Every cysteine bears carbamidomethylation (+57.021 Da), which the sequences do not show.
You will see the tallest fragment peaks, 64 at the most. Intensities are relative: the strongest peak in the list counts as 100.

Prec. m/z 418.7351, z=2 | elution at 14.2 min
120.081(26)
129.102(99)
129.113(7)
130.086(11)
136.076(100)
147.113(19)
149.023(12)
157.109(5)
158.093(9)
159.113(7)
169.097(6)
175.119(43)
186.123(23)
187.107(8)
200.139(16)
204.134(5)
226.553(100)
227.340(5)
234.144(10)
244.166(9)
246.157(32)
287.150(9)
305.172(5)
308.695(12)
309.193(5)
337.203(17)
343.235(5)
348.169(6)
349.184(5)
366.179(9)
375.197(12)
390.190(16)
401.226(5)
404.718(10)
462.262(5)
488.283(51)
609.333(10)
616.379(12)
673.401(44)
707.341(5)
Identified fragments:
- 175.12: y1
- 246.16: y2
- 375.20: y3
- 488.28: y4
- 616.38: y5
- 308.70: y5^2
- 673.40: y6
- 337.20: y6^2
- 349.18: b3
- 157.11: y1-H2O
- 158.09: y1-NH3
- 287.15: b5-H2O^2
- 186.12: internal GK
- 129.11: immonium R
- 136.08: immonium Y
Candidate peptides:
1) YGKIEAR, near certain
Precursor mass error: +0.5 ppm
Explained intensity: 48%
Bonds covered: 6 of 6
Protein match: Beta-glucanase/beta-glucan synthetase (Ferpe_0438, H9UAN5)
Location: 126-132
Species: Fervidobacterium pennivorans
Neutral mass: 835.456 Da
Residues whose order the peaks leave open: none

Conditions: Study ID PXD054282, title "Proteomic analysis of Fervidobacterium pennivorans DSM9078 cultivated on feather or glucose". The sample analysed here came from Fervidobacterium pennivorans DSM 9078. Sample conditions: strain: DSM 9078; genome: CP003260. Protein digestion was performed with trypsin. The spectra were recorded on Orbitrap Exploris 480.